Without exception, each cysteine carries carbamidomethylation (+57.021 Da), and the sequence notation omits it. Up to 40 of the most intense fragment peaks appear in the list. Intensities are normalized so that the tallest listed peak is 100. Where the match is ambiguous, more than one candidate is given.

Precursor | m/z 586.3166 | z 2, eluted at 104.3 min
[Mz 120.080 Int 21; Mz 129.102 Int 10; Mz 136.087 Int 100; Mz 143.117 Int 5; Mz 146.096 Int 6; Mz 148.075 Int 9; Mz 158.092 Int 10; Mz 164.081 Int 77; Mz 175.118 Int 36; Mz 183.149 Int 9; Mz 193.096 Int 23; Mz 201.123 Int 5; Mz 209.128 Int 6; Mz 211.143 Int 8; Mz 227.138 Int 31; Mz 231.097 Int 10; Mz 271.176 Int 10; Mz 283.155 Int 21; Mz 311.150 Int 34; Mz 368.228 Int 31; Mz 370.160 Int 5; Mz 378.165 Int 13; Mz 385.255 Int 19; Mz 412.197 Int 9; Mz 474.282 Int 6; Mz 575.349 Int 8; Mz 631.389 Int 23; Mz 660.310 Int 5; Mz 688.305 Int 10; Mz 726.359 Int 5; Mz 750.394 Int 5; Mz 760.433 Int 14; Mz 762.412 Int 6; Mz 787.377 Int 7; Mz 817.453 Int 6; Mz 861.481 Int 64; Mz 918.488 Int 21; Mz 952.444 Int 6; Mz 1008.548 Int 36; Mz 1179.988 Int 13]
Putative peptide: [Delta:H(2)C(2)]-HFTEFVPLR 90%
Error: +0.1 ppm | Share of listed intensity explained: 76% | Source protein: V-type proton ATPase catalytic subunit A (ATP6V1A, P38606) | Neutral mass: 1170.619 Da | Stretches of unproven order: P7-L8
Assigned peaks:
120.080 → imm(F)
136.087 → a1
158.092 → y1-NH3
164.081 → b1
175.118 → y1
183.149 → internal PL-CO
211.143 → internal PL
231.097 → internal TE
271.176 → y2-NH3
283.155 → a2
311.150 → b2
368.228 → y3-NH3
378.165 → internal FTE
385.255 → y3
412.197 → b3
631.389 → y5
660.310 → a5
688.305 → b5
760.433 → y6
787.377 → b6
861.481 → y7
1008.548 → y8

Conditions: Organism(s): Homo sapiens. Sample conditions: strain: OCI-AML5; material: cells. The sample was digested using trypsin. MS instrument: Q Exactive HF | fragmentation: HCD.